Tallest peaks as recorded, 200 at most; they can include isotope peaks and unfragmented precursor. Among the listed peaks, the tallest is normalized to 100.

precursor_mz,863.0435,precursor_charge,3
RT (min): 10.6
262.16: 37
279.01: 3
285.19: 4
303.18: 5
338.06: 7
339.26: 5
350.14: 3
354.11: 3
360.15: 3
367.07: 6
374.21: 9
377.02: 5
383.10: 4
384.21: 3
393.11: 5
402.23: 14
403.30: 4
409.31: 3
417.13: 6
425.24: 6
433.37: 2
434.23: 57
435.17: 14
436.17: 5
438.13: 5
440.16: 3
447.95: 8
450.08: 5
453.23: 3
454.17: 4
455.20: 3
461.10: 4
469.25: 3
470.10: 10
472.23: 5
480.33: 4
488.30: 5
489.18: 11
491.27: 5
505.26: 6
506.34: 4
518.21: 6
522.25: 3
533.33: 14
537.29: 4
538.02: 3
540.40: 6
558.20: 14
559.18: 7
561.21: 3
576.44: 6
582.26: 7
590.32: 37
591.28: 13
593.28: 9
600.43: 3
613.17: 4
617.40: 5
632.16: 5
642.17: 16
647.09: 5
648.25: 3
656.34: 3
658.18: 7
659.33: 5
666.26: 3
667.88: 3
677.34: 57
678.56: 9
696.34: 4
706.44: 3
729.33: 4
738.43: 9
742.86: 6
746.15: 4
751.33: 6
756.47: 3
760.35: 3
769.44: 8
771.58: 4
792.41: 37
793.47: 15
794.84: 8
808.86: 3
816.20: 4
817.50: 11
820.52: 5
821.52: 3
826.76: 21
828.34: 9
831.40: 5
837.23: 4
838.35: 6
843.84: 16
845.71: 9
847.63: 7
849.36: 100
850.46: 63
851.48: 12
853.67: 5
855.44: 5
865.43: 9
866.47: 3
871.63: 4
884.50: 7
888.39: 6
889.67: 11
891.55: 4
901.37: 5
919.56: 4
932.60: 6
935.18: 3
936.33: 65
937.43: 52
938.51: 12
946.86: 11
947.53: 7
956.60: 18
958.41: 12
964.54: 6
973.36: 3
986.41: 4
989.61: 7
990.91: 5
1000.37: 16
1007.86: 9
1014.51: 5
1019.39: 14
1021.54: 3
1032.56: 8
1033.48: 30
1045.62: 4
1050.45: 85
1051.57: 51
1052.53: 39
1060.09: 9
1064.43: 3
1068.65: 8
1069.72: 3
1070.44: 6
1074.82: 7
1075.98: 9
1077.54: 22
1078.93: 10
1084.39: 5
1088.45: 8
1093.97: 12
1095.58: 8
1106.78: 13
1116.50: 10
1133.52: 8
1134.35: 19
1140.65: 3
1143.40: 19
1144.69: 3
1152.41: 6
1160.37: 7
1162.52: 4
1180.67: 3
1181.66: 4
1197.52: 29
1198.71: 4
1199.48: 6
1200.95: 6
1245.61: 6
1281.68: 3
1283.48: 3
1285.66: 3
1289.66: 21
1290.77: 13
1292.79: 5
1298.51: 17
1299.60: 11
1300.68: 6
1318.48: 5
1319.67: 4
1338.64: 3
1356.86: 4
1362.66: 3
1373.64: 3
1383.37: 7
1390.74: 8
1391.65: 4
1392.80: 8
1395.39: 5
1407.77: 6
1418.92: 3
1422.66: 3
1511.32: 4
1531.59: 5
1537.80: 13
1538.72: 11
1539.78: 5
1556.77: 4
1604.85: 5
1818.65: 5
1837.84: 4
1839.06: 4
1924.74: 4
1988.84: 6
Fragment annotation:
y2	262.16
b3	303.18
y3-NH3	360.15
a4	374.21
b4	402.23
b4 iso1	403.30
y4	434.23
y4 iso1	435.17
b5-NH3	472.23
b5	489.18
y5	533.33
b6-H2O	558.20
b6-H2O iso1	559.18
y6	590.32
y6 iso1	591.28
b7-NH3	656.34
y7	677.34
b14²⁺	769.44
y8	792.41
y8 iso1	793.47
b15-H2O²⁺	817.50
b15²⁺	826.76
y9-H2O	831.40
y9	849.36
y9 iso1	850.46
y10	936.33
b20-NH3²⁺ or b20-H2O²⁺	1019.39
y11-NH3	1033.48
y11	1050.45
y11 iso1	1051.57
b21-H2O²⁺	1068.65
b21²⁺	1077.54
y22²⁺ or b11-NH3	1143.40
y12	1197.52
y12 iso1	1198.71
b12	1289.66
b12 iso1	1290.77
y13	1298.51
y13 iso1	1299.60
b13	1390.74
b13 iso1	1391.65
b14	1537.80
b14 iso1	1538.72
Sequence: SSQVSSPERDSETFNSGDSGVGDSR, probability 99%
Modified residues: none
Share of listed intensity explained: 50%
Bonds covered: 14 of 24
Source protein: Caprin family member 2 (Caprin2, A0ABK0M449)
Position in protein: 936-960
Species: Rattus norvegicus
Observed mass: 2586.109 Da

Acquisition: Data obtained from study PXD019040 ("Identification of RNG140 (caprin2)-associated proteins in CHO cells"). The sample was obtained from Rattus norvegicus. Proteolysis was carried out with trypsin. The instrument was LTQ Orbitrap Elite. The fragment scans are low resolution (about ±0.5 m/z).